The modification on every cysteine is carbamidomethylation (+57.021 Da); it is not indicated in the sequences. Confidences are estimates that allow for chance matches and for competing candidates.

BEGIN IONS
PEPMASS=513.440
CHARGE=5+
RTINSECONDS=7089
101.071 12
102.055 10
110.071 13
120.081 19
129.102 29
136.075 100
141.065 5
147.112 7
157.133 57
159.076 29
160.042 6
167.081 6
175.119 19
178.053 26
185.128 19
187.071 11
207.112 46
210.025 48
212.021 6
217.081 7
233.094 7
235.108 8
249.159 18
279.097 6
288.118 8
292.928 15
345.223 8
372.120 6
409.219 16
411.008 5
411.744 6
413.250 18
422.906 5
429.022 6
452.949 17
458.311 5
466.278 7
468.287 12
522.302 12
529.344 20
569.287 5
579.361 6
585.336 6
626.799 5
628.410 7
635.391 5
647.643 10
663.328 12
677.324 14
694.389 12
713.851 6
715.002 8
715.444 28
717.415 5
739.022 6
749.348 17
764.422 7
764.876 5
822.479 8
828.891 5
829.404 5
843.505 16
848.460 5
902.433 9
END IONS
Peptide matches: {"AYDATTHFETTCDDIKDIYKR": "99%"}
Theoretical neutral mass: 2562.1697 Da
Intensity explained: 36%
Protein: Rab GDP dissociation inhibitor beta (Gdi2, Q61598)
Location: 403-423
Organism: Mus musculus
Residues the ladder does not order: A1-Y2, D3-A4, E9-T10, C12-D14, Y19-K20
Fragment annotation: 102.055: imm. E | 110.071: imm. H | 120.081: imm. F | 136.075: imm. Y | 175.119: y1 | 207.112: a2 | 235.108: b2 | 288.118: internal DAT | 411.744: y6 2+ | 466.278: y3 | 468.287: y7 2+ | 579.361: y4 | 647.643: y15 3+ | 663.328: y10 2+ | 694.389: y5 | 713.851: y11 2+ | 715.002: y17 3+ | 822.479: y6 | 828.891: y13 2+ | 902.433: y14 2+

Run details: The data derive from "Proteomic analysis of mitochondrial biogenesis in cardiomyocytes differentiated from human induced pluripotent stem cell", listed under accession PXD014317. The study covers Homo sapiens and Mus musculus. Recorded for this sample: material: heart; time: neonatal (postnatal day 1); extract: mitochondria-enriched protein extract. Peptides were generated by digestion with trypsin. Recorded on Q Exactive.